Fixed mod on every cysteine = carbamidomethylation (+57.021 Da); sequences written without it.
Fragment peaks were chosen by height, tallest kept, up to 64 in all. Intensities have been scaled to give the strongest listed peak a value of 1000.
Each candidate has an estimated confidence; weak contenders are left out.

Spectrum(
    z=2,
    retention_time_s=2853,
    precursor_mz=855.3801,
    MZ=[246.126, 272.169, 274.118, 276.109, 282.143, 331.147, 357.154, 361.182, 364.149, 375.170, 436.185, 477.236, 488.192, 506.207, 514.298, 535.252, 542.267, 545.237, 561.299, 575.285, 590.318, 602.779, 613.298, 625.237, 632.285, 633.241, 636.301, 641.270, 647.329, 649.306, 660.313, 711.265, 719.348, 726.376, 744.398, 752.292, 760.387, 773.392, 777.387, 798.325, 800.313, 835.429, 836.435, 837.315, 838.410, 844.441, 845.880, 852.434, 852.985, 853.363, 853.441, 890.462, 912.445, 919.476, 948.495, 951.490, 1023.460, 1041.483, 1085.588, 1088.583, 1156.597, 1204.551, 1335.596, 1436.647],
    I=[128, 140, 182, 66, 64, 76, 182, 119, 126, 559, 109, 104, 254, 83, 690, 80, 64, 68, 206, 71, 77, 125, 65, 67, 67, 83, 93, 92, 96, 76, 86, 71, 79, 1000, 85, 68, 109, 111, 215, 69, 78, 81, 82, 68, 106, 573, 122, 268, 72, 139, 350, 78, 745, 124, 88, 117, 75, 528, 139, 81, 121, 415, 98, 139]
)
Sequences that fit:
#1 SWTMYEGEPDPELR - 0.99
PTMs: none | Monoisotopic mass: 1708.7403 Da | Precursor mass error: +3.1 ppm | Intensity explained: 50% | Observed mass: 1708.746 Da
Peak labels: a2 (246.126); b2 (274.118); b3-H2O (357.154); b3 (375.170); b4-H2O (488.192); b4 (506.207); y4 (514.298); y10++ (602.779); y6 (726.376); b6 (798.325); b7-H2O (837.315); y7-NH3 (838.410); y8 (912.445); y9-H2O (1023.460); y9 (1041.483); y10 (1204.551); y11 (1335.596); y12 (1436.647)

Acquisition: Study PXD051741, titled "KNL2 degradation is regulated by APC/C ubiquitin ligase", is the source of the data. The biological source of the sample is Arabidopsis thaliana. Conditions of this sample: extract: IgG bead affinity purification, in-gel tryptic digest. The proteins had been digested by trypsin. The instrument in this experiment was maXis.